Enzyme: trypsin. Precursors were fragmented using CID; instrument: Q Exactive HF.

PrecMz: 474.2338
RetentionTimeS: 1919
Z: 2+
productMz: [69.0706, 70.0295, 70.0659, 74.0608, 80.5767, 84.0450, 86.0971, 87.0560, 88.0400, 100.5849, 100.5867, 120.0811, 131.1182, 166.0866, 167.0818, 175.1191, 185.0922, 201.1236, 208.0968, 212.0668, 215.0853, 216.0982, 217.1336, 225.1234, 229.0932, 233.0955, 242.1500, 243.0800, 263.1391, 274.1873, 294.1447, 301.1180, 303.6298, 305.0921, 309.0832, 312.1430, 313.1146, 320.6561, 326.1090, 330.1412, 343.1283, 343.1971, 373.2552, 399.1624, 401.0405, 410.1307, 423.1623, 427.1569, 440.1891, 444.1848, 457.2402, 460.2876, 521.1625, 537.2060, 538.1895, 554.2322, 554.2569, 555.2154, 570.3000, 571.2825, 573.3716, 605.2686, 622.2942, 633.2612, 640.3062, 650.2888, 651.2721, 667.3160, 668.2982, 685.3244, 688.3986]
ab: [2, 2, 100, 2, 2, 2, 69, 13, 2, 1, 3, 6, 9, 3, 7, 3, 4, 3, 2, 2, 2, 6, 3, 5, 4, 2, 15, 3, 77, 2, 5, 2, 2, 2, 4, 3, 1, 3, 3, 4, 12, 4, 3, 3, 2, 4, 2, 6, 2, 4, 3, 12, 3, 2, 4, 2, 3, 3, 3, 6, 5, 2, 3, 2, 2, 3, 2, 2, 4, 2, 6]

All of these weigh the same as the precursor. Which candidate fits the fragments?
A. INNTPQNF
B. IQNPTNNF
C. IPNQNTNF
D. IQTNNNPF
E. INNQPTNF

Answer: D (IQTNNNPF). Ion matches (b and y): 1 for A, 2 for B, 1 for C, 8 for D and 1 for E.

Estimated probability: 0.98
Ion assignments: 70.0659 (imm P), 74.0608 (imm T), 84.0450 (imm Q-NH3), 86.0971 (imm L/I), 87.0560 (imm N), 120.0811 (imm F), 166.0866 (y1), 216.0982 (internal-TN), 225.1234 (b2-NH3), 229.0932 (internal-NN), 242.1500 (b2), 263.1391 (y2), 330.1412 (internal-TNN), 343.1971 (b3), 440.1891 (internal-NNNP), 444.1848 (internal-TNNN), 457.2402 (b4), 554.2569 (b5-NH3), 571.2825 (b5), 605.2686 (y5), 667.3160 (b6-H2O), 668.2982 (b6-NH3), 685.3244 (b6)